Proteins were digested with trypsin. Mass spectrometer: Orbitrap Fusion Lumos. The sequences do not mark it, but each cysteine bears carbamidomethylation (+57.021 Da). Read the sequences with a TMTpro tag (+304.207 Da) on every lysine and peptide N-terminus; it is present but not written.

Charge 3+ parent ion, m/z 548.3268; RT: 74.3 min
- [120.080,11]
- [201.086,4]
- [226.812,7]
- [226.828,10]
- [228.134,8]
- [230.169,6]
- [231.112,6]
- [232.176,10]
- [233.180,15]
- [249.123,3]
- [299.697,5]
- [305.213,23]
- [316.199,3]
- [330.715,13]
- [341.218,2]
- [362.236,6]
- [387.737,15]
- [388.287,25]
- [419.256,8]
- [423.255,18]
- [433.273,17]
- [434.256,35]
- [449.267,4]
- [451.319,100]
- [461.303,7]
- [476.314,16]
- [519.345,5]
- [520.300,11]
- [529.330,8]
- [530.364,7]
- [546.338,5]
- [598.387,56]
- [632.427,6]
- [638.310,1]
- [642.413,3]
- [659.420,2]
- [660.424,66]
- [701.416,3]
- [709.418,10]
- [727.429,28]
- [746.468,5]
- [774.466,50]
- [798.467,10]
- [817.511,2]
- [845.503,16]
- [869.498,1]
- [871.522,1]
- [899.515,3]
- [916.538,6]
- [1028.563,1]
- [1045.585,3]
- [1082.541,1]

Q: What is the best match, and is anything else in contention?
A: ELINAAEFK
Confidence: high, 99%

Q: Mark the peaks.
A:
y(1) 451.319
b(3) 660.424
y(2) 598.387
b(4) 774.466
b(1) 434.256
y(3) 727.429
tag ion 305.213
b(5) 845.503
F immonium 120.080
y(3)-H2O 709.418
y(4) 798.467
b(2)-H2O 529.330
int(IN) 228.134
a(3) 632.427
b(6) 916.538
a(2) 519.345
a(4) 746.468
y(2)++ 299.697
int(AE) 201.086
b(3)-H2O 642.413
b(7) 1045.585
b(6)-NH3 899.515
a(5) 817.511
int(LIN) 341.218
y(5) 869.498
b(7)-NH3 1028.563

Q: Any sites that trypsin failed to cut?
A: No missed sites.

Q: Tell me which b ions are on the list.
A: b1, b3, b4, b5, b6 and b7.